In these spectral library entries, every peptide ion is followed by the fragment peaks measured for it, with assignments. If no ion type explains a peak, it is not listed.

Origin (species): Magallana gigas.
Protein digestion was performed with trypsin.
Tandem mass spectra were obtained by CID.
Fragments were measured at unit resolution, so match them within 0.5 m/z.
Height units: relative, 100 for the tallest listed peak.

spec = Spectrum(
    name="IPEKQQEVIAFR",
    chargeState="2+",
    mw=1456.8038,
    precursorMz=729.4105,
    productMz=[340.2,393.3,394.3,468.4,469.4,506.4,507.4,560.1,578.4,596.4,605.5,606.7,615.6,624.5,673.2,707.5,720.8,853.5,854.5,862.6,863.6,952.5,953.6,972.6,973.6,974.6,990.6,991.6,1065.6,1066.6,1118.7,1136.6,1247.7,1248.8,1283.7,1284.8],
    y=[2,11,1,7,1,9,1,31,4,3,9,3,8,5,100,3,22,4,2,17,6,6,2,6,8,2,26,9,7,3,8,3,7,4,4,2],
    label=["b3","y3","y3 M+1","b4","b4 M+1","y4","y4 M+1","y9++","b5-H2O","b5","y5","y5 M+1","y10-H2O++","y10++","y11++","b6-NH3","precursor-H2O++","b7","b7 M+1","y7","y7 M+1","b8","b8 M+1","y8-H2O","y8-NH3","y8-NH3 M+1","y8","y8 M+1","b9","b9 M+1","y9","b10","y10","y10 M+1","b11","b11 M+1"]
)
Estimated confidence: 99%